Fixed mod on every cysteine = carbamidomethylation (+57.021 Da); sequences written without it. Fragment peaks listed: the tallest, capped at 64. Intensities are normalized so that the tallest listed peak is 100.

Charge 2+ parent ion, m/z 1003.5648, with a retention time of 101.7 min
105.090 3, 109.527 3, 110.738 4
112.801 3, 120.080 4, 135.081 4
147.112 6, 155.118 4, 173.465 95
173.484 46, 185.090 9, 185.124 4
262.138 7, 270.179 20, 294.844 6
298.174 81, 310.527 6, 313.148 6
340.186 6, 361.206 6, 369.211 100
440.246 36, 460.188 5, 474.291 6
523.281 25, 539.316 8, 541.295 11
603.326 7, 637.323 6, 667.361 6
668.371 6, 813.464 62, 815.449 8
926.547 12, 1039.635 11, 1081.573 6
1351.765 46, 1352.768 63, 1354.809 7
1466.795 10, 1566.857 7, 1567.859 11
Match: [Acetyl]-AAIAATNPSQLLPLELVDK
Est. probability: 0.99
Molecular formula: C90H152N22O29 | Calculated monoisotopic mass: 2005.1096 Da | Precursor error: +2.7 ppm | Intensity explained: 72% | Cleavages seen: 14 of 18 | Protein's organism: Labeo rohita | Neutral mass: 2005.115 Da | Residues whose order the peaks leave open: A1-A2, P8-Q10, P13-L14
Annotated peaks: {"b4": 369.211, "b3": 298.174, "y12 isotope": 1352.768, "y7": 813.464, "y12": 1351.765, "b5": 440.246, "b6-H2O": 523.281, "a3": 270.179, "y8": 926.547, "y9": 1039.635, "y14 isotope": 1567.859, "b6": 541.295, "b2": 185.090, "int(PSQLL)": 539.316, "y2": 262.138, "y5": 603.326, "y14": 1566.857, "y3": 361.206, "y4": 474.291, "int(TNP)": 313.148, "int(PLE)": 340.186, "b7-H2O": 637.323, "int(PLELVD)": 667.361, "y1": 147.112}

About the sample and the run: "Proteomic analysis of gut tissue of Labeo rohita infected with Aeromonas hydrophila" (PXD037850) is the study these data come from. Sample species: Labeo rohita. Proteomic comparison of intestine tissue of Labeo rohita (rohu) infected with Aeromonas hydrophila versus PBS-injected controls, sampled 48 hours after challenge. Label-free discovery proteomics on four pooled samples per group, with targeted SRM validation. The sample: material: intestine tissue; treatment: vehicle (PBS injection); time: 48 hours post infection. Protein cleavage by trypsin. Setup: Orbitrap Fusion, HCD.